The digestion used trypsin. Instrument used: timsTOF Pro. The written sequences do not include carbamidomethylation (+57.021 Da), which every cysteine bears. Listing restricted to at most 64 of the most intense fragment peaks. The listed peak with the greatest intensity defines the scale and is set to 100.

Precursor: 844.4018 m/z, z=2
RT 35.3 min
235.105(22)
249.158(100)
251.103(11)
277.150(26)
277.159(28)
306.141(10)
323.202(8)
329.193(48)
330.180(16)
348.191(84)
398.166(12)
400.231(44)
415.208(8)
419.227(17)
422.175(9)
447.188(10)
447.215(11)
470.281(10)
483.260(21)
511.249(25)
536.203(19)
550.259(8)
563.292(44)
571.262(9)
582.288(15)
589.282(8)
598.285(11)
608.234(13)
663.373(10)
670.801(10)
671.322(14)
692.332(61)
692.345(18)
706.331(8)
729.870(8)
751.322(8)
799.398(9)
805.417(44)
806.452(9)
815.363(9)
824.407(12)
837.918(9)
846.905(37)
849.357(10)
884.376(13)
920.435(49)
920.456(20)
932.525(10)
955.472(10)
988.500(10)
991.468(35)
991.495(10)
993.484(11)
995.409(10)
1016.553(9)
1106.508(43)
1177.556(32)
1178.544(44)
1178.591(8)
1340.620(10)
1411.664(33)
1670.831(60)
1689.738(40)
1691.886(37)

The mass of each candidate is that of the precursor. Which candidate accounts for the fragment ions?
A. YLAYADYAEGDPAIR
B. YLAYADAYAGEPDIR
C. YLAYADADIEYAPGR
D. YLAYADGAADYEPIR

C, i.e. YLAYADADIEYAPGR.

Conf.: 99%
Annotated peaks: a2 at 249.158, b2 at 277.159, y3 at 329.193, b3-18 at 330.180, b3 at 348.191, y4 at 400.231, internal-LAYA at 419.227, a4 at 483.260, b4 at 511.249, y5 at 563.292, b5 at 582.288, y11^2 at 589.282, y12^2 at 670.801, y6 at 692.332, y13^2 at 706.331, y7 at 805.417, y8 at 920.456, y9 at 991.495, y10 at 1106.508, y11 at 1177.556, y12 at 1340.620, y13 at 1411.664